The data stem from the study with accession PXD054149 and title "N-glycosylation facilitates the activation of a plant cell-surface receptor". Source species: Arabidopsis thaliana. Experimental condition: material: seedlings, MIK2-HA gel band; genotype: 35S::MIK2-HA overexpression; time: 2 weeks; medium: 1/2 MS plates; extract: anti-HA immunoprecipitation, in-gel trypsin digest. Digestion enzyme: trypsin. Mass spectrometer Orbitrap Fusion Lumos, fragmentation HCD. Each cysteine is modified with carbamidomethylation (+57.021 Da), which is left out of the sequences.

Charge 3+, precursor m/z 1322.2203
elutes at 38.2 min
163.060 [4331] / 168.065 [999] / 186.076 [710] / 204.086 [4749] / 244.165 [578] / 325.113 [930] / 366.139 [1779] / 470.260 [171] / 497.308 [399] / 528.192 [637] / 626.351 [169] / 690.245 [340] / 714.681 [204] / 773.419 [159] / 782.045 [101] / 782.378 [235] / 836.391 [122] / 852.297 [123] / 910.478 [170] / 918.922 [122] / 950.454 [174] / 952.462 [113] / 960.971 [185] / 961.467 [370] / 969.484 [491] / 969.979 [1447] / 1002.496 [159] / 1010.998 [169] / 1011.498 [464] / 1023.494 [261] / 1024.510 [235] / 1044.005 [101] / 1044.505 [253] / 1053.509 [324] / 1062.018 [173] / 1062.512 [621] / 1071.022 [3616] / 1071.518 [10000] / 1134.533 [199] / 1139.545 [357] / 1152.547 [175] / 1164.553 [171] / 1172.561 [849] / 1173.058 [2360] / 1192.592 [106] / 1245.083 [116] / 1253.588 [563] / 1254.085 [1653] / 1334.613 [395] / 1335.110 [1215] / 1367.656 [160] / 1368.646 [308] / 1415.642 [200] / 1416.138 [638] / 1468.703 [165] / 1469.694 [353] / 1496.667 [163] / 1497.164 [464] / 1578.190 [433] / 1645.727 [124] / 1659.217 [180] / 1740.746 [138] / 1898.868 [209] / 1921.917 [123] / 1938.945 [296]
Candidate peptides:
* LEN[+2026.6870]LTLDDNHFEGPVPK (confidence 90%)
Formula: C162H258N24O89
Error: -0.2 ppm
Matched intensity: 44%
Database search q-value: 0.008
Precursor neutral mass: 3963.639 Da
Order taken from the database: L1-L4, L6-D7, D8-N9, G13-V15, P16-K17
Interpreted peaks: 168.065 is ox HexNAc-2H2O | 186.076 is ox HexNAc-H2O | 204.086 is ox HexNAc | 244.165 is y2 | 366.139 is ox HexHexNAc | 470.260 is b4 | 497.308 is y5 | 528.192 is ox Hex2HexNAc | 626.351 is y6 | 773.419 is y7 | 782.045 is Y2^3+ | 782.378 is Y2^3+ 13C | 910.478 is y8 | 969.484 is Y0^2+ | 1071.022 is Y1^2+ | 1139.545 is y10 | 1172.561 is Y2^2+ | 1253.588 is Y3^2+ | 1254.085 is Y3^2+ 13C | 1334.613 is Y4^2+ | 1335.110 is Y4^2+ 13C | 1367.656 is y12 | 1415.642 is Y5^2+ | 1416.138 is Y5^2+ 13C | 1468.703 is y13